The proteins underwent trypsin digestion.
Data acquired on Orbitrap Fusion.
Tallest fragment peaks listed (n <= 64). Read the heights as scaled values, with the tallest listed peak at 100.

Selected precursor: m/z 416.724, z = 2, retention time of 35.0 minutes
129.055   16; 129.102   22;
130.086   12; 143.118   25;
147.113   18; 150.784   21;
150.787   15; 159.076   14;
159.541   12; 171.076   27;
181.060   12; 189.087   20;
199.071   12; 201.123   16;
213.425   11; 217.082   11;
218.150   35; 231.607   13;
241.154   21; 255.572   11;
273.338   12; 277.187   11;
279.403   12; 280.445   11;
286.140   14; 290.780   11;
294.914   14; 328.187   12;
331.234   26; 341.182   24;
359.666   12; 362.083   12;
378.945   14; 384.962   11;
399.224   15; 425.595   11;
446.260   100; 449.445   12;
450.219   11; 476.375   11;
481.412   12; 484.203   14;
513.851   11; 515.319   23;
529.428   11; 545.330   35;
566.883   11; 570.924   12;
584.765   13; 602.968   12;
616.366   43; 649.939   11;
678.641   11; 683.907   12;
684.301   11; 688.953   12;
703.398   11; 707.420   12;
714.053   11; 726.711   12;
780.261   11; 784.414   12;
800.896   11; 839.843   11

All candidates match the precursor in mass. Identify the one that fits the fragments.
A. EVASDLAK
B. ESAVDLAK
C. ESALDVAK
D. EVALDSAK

Selected: B, ESAVDLAK. In terms of matched b and y ions, the counts are 5 for A, 8 for B, 6 for C and 3 for D.

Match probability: 0.99
Ions assigned: 129.102: y1-H2O; 130.086: y1-NH3; 147.113: y1; 189.087: a2; 199.071: b2-H2O; 201.123: y2-NH3; 217.082: b2; 218.150: y2; 286.140: int(AVD); 328.187: int(VDL); 331.234: y3; 399.224: int(AVDL); 446.260: y4; 484.203: b5-H2O; 545.330: y5; 616.366: y6; 703.398: y7